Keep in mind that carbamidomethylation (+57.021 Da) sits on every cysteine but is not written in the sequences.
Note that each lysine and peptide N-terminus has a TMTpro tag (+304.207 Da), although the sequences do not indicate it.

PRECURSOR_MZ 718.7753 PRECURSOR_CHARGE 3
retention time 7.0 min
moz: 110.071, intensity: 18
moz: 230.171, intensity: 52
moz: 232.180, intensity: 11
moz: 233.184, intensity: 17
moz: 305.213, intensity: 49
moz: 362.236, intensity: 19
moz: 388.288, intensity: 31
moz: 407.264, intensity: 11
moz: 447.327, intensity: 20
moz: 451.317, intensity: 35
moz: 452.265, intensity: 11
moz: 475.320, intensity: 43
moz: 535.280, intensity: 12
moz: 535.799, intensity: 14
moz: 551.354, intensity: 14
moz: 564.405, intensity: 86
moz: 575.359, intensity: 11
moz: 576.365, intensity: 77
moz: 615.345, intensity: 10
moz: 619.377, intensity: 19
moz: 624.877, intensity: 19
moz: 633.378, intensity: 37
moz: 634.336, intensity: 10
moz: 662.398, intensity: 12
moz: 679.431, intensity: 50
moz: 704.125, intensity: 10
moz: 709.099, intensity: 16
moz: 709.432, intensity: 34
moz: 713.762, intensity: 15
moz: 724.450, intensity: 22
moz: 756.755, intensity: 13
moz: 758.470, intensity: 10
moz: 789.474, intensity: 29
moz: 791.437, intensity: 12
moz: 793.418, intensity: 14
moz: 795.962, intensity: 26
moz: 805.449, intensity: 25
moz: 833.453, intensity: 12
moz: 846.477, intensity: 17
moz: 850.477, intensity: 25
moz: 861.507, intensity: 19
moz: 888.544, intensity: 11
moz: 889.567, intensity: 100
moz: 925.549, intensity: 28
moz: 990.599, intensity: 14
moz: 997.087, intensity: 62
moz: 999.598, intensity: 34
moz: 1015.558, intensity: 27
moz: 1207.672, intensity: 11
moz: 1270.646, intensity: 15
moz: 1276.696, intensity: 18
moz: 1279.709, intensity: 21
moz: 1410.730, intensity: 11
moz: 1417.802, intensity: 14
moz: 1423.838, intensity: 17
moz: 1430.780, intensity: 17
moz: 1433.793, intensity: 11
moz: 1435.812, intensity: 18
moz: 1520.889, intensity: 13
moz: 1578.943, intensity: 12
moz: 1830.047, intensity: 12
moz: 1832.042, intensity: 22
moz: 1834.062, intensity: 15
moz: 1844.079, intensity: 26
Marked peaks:
451.317 → y1
564.405 → y2
679.431 → y3
889.567 → y5
1578.943 → y8
362.236 → b1
475.320 → b2
576.365 → b3
833.453 → b5
633.378 → b6^2
795.962 → b9^2
662.398 → y3-NH3
447.327 → a2
758.470 → internal-KPID
791.437 → internal-TPCK
1015.558 → internal-PCKPID
305.213 → intact tag
Best match: GITPCKPIDIK (very high, 99%)
Calculated monoisotopic mass: 2153.3064 Da; Error: -1.1 ppm; Taxon: Homo sapiens; Neutral mass: 2153.304 Da; Order taken from the database: P4-C5, P7-I8

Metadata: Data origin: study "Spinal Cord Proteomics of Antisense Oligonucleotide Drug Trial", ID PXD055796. The sample material stems from Homo sapiens. Sample conditions: run type: fraction series; material: spinal cord tissue; extract: high-pH reversed-phase peptide fraction; fraction: 25. Proteolytic enzyme: trypsin. Precursors were fragmented using HCD; instrument: Orbitrap Astral.